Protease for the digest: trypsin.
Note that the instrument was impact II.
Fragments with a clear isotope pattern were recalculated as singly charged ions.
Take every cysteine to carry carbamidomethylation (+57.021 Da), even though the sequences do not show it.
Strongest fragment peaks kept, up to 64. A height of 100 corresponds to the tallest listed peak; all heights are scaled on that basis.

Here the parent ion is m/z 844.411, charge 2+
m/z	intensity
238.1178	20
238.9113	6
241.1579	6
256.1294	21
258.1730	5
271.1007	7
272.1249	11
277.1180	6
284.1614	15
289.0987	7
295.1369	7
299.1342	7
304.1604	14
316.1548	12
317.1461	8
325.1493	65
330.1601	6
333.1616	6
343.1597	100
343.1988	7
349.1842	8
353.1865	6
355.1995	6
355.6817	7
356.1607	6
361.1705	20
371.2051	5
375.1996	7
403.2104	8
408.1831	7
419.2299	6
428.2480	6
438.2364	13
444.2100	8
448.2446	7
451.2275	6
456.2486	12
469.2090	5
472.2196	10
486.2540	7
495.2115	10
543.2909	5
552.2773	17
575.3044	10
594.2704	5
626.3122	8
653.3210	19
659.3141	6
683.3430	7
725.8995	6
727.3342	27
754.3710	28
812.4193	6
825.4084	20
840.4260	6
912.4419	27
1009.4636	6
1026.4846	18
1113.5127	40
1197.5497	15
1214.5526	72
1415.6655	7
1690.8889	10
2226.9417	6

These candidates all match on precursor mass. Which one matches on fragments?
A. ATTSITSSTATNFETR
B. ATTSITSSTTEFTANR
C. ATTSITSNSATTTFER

Option C: ATTSITSNSATTTFER.

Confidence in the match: firm, 99%
Assignments:
m/z 256.1294: b3-H2O
m/z 277.1180: int FE
m/z 304.1604: y2
m/z 343.1597: b4-H2O
m/z 361.1705: b4
m/z 451.2275: y3
m/z 456.2486: b5-H2O
m/z 552.2773: y4
m/z 575.3044: b6
m/z 653.3210: y5
m/z 754.3710: y6
m/z 825.4084: y7
m/z 912.4419: y8
m/z 1009.4636: y9-NH3
m/z 1026.4846: y9
m/z 1113.5127: y10
m/z 1197.5497: y11-NH3
m/z 1214.5526: y11